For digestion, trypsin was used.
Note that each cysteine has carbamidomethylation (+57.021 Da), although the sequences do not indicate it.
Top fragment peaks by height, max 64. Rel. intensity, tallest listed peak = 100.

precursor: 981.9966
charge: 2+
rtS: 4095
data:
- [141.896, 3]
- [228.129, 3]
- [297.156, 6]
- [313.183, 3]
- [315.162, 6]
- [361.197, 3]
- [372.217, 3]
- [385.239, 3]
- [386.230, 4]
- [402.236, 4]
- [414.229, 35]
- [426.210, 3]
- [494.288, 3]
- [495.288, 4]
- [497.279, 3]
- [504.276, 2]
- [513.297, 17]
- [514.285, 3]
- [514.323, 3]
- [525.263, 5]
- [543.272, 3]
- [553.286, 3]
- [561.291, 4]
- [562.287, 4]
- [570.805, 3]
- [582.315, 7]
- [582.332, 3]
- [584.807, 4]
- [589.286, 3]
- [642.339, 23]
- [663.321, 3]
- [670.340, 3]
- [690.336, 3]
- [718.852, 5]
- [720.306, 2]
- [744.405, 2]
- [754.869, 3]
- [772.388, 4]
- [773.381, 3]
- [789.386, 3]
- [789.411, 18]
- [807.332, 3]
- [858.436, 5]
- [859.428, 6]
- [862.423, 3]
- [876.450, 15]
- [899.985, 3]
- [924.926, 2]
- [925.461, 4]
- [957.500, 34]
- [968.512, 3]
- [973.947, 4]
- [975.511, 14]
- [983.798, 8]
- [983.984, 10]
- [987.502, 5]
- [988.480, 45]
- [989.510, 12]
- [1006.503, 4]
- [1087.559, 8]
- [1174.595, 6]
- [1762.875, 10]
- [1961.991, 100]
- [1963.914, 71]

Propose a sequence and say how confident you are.
LSNVVEFSVPLN[+0.9840]GCGTIR
Confidence: probable, 90%
Not ruled out: none

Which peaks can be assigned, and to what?
297.16 = b3-H2O, 315.16 = b3, 372.22 = y3-NH3, 414.23 = b4, 495.29 = b5-H2O, 513.30 = b5, 589.29 = y5-NH3, 642.34 = b6, 663.32 = y6, 772.39 = b7-NH3, 789.41 = b7, 858.44 = b8-H2O, 859.43 = b8-NH3, 876.45 = b8, 925.46 = y17²⁺, 957.50 = b9-H2O, 975.51 = b9, 988.48 = y9, 1087.56 = y10, 1174.60 = y11, 1762.88 = y16